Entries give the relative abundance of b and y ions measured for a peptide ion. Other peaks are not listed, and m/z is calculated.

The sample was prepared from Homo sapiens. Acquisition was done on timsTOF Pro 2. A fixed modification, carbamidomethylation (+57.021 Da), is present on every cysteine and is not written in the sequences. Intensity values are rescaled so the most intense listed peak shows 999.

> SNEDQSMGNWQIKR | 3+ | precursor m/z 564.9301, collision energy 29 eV
-----
m/z: 303.214; Int: 999 y2
m/z: 331.125; Int: 241 b3
m/z: 416.298; Int: 571 y3
m/z: 451.254; Int: 593 y7^2+
m/z: 516.774; Int: 977 y8^2+
m/z: 544.357; Int: 834 y4
m/z: 560.290; Int: 428 y9^2+
m/z: 624.319; Int: 220 y10^2+
m/z: 730.436; Int: 274 y5
m/z: 746.354; Int: 516 y12^2+
m/z: 844.479; Int: 154 y6
m/z: 901.500; Int: 263 y7
m/z: 1032.541; Int: 384 y8
-----

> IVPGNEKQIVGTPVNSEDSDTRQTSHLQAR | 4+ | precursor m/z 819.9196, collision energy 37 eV
-----
m/z: 310.213; Int: 463 b3
m/z: 433.740; Int: 341 b8^2+
m/z: 487.299; Int: 646 y4
m/z: 490.282; Int: 719 b9^2+
m/z: 568.327; Int: 999 b11^2+
m/z: 599.326; Int: 938 y10^2+
m/z: 656.839; Int: 402 y11^2+
m/z: 700.355; Int: 500 y12^2+
m/z: 812.437; Int: 280 y7
m/z: 865.906; Int: 390 y15^2+
m/z: 866.473; Int: 512 b8
m/z: 922.928; Int: 840 y16^2+
m/z: 972.462; Int: 122 y17^2+
m/z: 979.557; Int: 244 b9
m/z: 1020.988; Int: 926 y18^2+
m/z: 1071.512; Int: 378 y19^2+
m/z: 1078.625; Int: 280 b10
m/z: 1100.023; Int: 585 y20^2+
m/z: 1149.557; Int: 560 y21^2+
m/z: 1206.099; Int: 305 y22^2+
m/z: 1236.695; Int: 244 b12
m/z: 1270.128; Int: 256 y23^2+
-----

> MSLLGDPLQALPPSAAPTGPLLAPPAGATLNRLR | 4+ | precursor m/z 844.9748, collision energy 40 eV
-----
m/z: 445.248; Int: 999 b4
m/z: 675.404; Int: 412 y13^2+
m/z: 859.507; Int: 682 y17^2+
m/z: 971.574; Int: 682 y9
m/z: 979.071; Int: 983 y20^2+
-----

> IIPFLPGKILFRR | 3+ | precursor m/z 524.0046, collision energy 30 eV
-----
m/z: 227.175; Int: 106 b2
m/z: 433.779; Int: 195 b8^2+
m/z: 445.290; Int: 239 y7^2+
m/z: 493.817; Int: 999 y8^2+
m/z: 550.359; Int: 707 y9^2+
m/z: 623.893; Int: 88 y10^2+
m/z: 672.419; Int: 133 y11^2+
m/z: 704.457; Int: 97 y5
m/z: 986.626; Int: 398 y8
-----

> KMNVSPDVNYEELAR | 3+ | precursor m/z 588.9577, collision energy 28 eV
-----
m/z: 359.240; Int: 234 y3
m/z: 374.186; Int: 90 b3
m/z: 390.698; Int: 594 y6^2+
m/z: 473.254; Int: 198 b4
m/z: 488.283; Int: 873 y4
m/z: 497.254; Int: 189 y8^2+
m/z: 560.286; Int: 639 b5
m/z: 603.293; Int: 99 y10^2+
m/z: 617.325; Int: 999 y5
m/z: 639.295; Int: 333 b11^2+
m/z: 657.339; Int: 585 b6
m/z: 772.366; Int: 333 b7
m/z: 780.389; Int: 693 y6
m/z: 871.434; Int: 486 b8
m/z: 894.432; Int: 387 y7
m/z: 985.477; Int: 333 b9
m/z: 993.500; Int: 90 y8
m/z: 1148.541; Int: 288 b10
-----

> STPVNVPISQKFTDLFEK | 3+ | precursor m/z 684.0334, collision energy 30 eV
-----
m/z: 276.155; Int: 259 y2
m/z: 423.224; Int: 321 y3
m/z: 536.308; Int: 999 y4
m/z: 598.320; Int: 567 b6
m/z: 621.822; Int: 395 y10^2+
m/z: 651.335; Int: 333 y5
m/z: 678.364; Int: 308 y11^2+
m/z: 726.890; Int: 789 y12^2+
m/z: 752.383; Int: 271 y6
m/z: 833.446; Int: 284 y14^2+
m/z: 882.980; Int: 333 y15^2+
m/z: 899.451; Int: 444 y7
m/z: 931.507; Int: 814 y16^2+
m/z: 1027.546; Int: 469 y8
m/z: 1155.604; Int: 506 y9
m/z: 1452.773; Int: 259 y12
-----

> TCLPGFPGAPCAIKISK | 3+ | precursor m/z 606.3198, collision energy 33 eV
-----
m/z: 234.145; Int: 470 y2
m/z: 262.086; Int: 450 b2
m/z: 294.708; Int: 548 y5^2+
m/z: 330.226; Int: 490 y6^2+
m/z: 347.229; Int: 901 y3
m/z: 458.768; Int: 764 y8^2+
m/z: 475.324; Int: 999 y4
m/z: 494.286; Int: 470 y9^2+
m/z: 529.244; Int: 215 b5
m/z: 571.324; Int: 979 y11^2+
m/z: 659.445; Int: 529 y6
m/z: 721.895; Int: 588 y14^2+
m/z: 792.407; Int: 470 b15^2+
m/z: 819.476; Int: 196 y7
m/z: 830.387; Int: 862 b8
m/z: 916.528; Int: 196 y8
m/z: 1044.587; Int: 509 y10
m/z: 1141.640; Int: 764 y11
m/z: 1345.730; Int: 196 y13
-----

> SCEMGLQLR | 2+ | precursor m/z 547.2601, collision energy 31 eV
-----
m/z: 288.203; Int: 320 y2
m/z: 377.113; Int: 295 b3
m/z: 416.262; Int: 154 y3
m/z: 529.346; Int: 807 y4
m/z: 565.174; Int: 307 b5
m/z: 586.367; Int: 884 y5
m/z: 717.408; Int: 999 y6
m/z: 846.450; Int: 602 y7
-----

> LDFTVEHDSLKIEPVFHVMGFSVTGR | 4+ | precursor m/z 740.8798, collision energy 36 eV
-----
m/z: 229.118; Int: 291 b2
m/z: 376.187; Int: 805 b3
m/z: 432.257; Int: 139 y4
m/z: 477.234; Int: 930 b4
m/z: 519.289; Int: 139 y5
m/z: 545.777; Int: 846 y10^2+
m/z: 576.303; Int: 319 b5
m/z: 619.311; Int: 416 y11^2+
m/z: 666.357; Int: 333 y6
m/z: 699.867; Int: 652 b12^2+
m/z: 717.372; Int: 638 y13^2+
m/z: 723.378; Int: 541 y7
m/z: 838.435; Int: 805 y15^2+
m/z: 842.404; Int: 139 b7
m/z: 854.419; Int: 833 y8
m/z: 862.449; Int: 763 b15^2+
m/z: 935.983; Int: 694 b16^2+
m/z: 953.487; Int: 319 y9
m/z: 1044.463; Int: 541 b9
m/z: 1090.546; Int: 347 y10
m/z: 1157.547; Int: 333 b10
m/z: 1193.105; Int: 999 y21^2+
m/z: 1221.612; Int: 153 b21^2+
m/z: 1237.615; Int: 139 y11
m/z: 1336.683; Int: 139 y12
m/z: 1433.736; Int: 139 y13
m/z: 1527.769; Int: 153 b13
m/z: 1562.778; Int: 333 y14
-----

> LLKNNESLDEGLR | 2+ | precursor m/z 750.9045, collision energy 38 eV
-----
m/z: 227.175; Int: 999 b2
m/z: 712.399; Int: 762 b6
m/z: 1032.496; Int: 660 y9
m/z: 1146.539; Int: 796 y10
m/z: 1213.606; Int: 390 b11
m/z: 1326.690; Int: 169 b12
-----

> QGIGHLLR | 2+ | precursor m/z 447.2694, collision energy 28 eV
-----
m/z: 288.203; Int: 634 y2
m/z: 401.287; Int: 999 y3
m/z: 595.367; Int: 268 y5
m/z: 708.452; Int: 999 y6
m/z: 719.420; Int: 292 b7
-----

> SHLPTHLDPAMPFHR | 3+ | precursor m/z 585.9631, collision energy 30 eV
-----
m/z: 225.098; Int: 358 b2
m/z: 278.653; Int: 519 y4^2+
m/z: 312.178; Int: 226 y2
m/z: 338.182; Int: 999 b3
m/z: 451.230; Int: 519 b8^2+
m/z: 459.246; Int: 349 y3
m/z: 485.732; Int: 556 y8^2+
m/z: 499.756; Int: 622 b9^2+
m/z: 535.275; Int: 226 b10^2+
m/z: 536.283; Int: 245 b5
m/z: 556.299; Int: 877 y4
m/z: 610.803; Int: 396 y10^2+
m/z: 649.322; Int: 236 b12^2+
m/z: 661.327; Int: 226 y11^2+
m/z: 687.340; Int: 415 y5
m/z: 709.854; Int: 104 y12^2+
m/z: 758.377; Int: 405 y6
m/z: 766.396; Int: 264 y13^2+
m/z: 855.429; Int: 462 y7
m/z: 970.456; Int: 236 y8
m/z: 998.505; Int: 471 b9
m/z: 1069.542; Int: 509 b10
m/z: 1083.540; Int: 490 y9
-----